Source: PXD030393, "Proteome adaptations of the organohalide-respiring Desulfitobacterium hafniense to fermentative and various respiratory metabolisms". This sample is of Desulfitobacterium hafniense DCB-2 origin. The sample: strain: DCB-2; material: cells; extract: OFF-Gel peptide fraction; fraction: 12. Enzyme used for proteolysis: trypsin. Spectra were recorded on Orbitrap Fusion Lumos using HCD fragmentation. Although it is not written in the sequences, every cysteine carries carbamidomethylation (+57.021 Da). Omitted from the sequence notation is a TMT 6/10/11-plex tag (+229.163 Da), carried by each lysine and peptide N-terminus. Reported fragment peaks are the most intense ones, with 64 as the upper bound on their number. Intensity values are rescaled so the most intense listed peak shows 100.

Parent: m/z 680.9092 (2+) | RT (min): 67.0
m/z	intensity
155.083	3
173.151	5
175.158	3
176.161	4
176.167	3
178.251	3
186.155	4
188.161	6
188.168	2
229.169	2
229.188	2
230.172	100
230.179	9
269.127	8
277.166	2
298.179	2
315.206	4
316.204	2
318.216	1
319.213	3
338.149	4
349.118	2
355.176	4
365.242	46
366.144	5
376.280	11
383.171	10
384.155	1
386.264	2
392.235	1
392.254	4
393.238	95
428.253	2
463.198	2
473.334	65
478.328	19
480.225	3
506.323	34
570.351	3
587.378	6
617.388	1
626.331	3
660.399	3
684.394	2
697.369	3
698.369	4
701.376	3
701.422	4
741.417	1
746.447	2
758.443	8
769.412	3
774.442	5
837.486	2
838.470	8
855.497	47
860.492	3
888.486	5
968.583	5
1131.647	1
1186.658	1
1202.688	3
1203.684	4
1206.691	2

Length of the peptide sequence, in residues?
Residues: 8.

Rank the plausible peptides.
YIPGNNPK
Probability: 99%
Lower-ranked matches: none close

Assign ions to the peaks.
230.172 cleaved tag, 393.238 b1+, 473.334 y2+, 855.497 y6+, 365.242 a1+, 506.323 b2+, 478.328 a2+, 376.280 y1+, 383.171 internal PGNN, 269.127 internal PGN, 758.443 y5+, 838.470 y6-NH3+, 587.378 y3+, 968.583 y7+, 888.486 b6+, 774.442 b5+, 701.422 y4+, 860.492 a6+, 570.351 y3-NH3+, 155.083 internal PG, 480.225 internal PGNNP, 660.399 b4+, 746.447 a5+, 428.253 y6++, 684.394 y4-NH3+, 741.417 y5-NH3+

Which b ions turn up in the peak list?
b1, b2, b4, b5 and b6.

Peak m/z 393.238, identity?
That peak, m/z 393.238, is b1+: the first residue (Y), charge 1+.

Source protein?
Citryl-CoA lyase (Dhaf_3086, B8G048), residues 9 to 16.